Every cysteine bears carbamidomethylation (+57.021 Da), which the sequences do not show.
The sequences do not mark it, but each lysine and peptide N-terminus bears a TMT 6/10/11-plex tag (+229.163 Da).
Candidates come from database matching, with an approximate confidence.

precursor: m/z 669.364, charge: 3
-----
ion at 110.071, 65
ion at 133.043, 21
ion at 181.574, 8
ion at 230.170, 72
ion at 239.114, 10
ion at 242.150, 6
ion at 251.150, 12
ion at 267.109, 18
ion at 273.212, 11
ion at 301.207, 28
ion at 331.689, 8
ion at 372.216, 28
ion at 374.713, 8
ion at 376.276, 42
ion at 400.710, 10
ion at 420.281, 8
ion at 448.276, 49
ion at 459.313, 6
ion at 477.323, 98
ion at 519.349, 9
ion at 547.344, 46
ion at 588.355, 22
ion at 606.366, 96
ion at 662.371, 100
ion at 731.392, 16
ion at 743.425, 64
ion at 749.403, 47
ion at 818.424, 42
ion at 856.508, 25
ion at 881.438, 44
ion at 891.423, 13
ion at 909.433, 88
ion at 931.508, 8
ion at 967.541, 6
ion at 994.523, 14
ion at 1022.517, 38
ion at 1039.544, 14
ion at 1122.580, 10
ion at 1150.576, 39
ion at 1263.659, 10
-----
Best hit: AFVDSCLQLHETK
Estimated probability: 99%
Modifications: only the fixed ones
Explained intensity: 92%
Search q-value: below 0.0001
Protein: Long-chain specific acyl-CoA dehydrogenase, mitochondrial (Acadl, P51174)
Neutral mass: 2005.070 Da
Explained peaks:
110.071  H immonium
133.043  C(cam) immonium
230.170  whole tag
239.114  int HE-CO
242.150  int LQ
251.150  int LH
267.109  int HE
273.212  a1
301.207  b1
372.216  y4++
376.276  y1
420.281  a2
448.276  b2
459.313  y2-H2O
477.323  y2
519.349  a3
547.344  b3
588.355  y3-H2O
606.366  y3
662.371  b4
731.392  b5-H2O
743.425  y4
749.403  b5
856.508  y5
881.438  a6
891.423  b6-H2O
909.433  b6
967.541  y6-NH3
994.523  a7
1022.517  b7
1122.580  a8
1150.576  b8
1263.659  b9

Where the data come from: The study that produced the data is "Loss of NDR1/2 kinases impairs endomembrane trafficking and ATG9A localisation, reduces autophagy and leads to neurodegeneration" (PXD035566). The sample material stems from Mus musculus. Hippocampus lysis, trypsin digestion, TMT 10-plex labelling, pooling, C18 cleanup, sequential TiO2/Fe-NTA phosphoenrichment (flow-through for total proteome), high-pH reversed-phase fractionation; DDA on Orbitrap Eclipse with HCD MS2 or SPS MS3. Recorded for this sample: strain: C57BL/6J background; material: hippocampus; time: postnatal day 20; extract: total proteome (phospho-enrichment flow-through), high-pH reversed-phase fraction; tmt mix: 5 control and 5 Ndr1/2 double knockout hippocampi; fraction: high-pH fraction 4. Enzyme: trypsin. Spectra from Orbitrap Eclipse, fragmentation method HCD.